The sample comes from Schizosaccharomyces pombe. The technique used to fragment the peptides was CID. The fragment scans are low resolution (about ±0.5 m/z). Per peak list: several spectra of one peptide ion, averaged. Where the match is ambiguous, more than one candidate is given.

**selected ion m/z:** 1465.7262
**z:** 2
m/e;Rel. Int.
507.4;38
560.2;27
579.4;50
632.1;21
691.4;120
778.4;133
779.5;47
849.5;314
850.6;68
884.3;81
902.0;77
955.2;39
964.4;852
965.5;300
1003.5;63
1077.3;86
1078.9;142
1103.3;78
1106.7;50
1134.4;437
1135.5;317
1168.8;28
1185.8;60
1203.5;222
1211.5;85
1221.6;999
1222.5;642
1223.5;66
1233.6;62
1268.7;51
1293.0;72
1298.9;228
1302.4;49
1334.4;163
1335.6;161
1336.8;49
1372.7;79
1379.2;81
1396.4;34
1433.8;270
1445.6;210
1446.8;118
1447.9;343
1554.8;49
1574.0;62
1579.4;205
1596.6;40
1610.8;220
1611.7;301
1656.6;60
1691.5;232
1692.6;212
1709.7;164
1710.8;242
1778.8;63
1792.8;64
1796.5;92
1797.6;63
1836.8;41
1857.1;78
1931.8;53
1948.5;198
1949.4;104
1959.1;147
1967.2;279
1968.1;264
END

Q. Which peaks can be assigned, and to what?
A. y4 (507.4) | y6 +IA (691.4) | y7 +S (778.4) | y8 +A (849.5) | y9 +D (964.4) | y10 +I (1077.3) | y11 +G (1134.4) | y13 +IS (1334.4) | y15 +FE (1610.8) | y25++ (1372.7) | b14 (1596.6) | y5-H2O (560.2) | y14-H2O (1445.6) | b12-H2O (1302.4) | b16-H2O (1778.8) | b17-NH3 (1836.8) | b11-H2O or y12-H2O (1203.5) | y12 or b11 (1221.6) | b15 or y16 (1709.7) | y7 isotope (779.5) | y8 isotope (850.6) | y9 isotope (965.5) | y11 isotope (1135.5) | y13 isotope (1335.6)

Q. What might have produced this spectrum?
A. VSITSLDQETM[Oxidation]VFEISGIDASIANAFR
Probability correct: 99%

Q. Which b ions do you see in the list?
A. b14.